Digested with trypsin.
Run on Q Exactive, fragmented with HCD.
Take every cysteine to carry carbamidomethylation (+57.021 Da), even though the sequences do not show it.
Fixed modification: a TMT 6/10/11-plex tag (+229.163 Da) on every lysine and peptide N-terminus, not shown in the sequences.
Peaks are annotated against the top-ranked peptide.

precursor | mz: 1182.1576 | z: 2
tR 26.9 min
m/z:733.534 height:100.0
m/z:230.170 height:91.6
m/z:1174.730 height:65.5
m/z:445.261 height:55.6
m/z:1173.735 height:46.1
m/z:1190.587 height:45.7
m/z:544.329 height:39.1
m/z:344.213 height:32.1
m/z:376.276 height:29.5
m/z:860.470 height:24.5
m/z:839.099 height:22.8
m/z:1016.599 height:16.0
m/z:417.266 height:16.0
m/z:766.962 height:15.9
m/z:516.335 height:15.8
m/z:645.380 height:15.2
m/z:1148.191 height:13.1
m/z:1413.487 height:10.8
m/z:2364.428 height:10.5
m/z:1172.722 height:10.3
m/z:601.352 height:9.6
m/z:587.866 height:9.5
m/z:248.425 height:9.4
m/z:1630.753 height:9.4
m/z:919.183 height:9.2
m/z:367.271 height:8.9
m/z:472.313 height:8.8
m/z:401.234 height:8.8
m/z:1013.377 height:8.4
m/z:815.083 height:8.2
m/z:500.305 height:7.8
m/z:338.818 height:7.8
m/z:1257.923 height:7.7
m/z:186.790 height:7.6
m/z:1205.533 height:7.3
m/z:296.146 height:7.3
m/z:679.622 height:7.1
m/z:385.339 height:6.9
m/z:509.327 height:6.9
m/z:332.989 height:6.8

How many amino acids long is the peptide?
Length: 16 residues.

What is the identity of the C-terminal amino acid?
Lysine [K].

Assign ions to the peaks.
230.170 [cleaved tag], 344.213 [b1], 376.276 [y1], 417.266 [a2], 445.261 [b2], 516.335 [a3], 544.329 [b3], 645.380 [b4], 733.534 [y2], 860.470 [b6], 1173.735 [y6], 1174.730 [y6 iso1], 1190.587 [b10]

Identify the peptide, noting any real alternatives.
NTVTQSASGDPEVDKK
Confidence: 0.99

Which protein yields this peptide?
Eukaryotic translation initiation factor 2A (Eif2a, Q8BJW6), residues 517 to 532.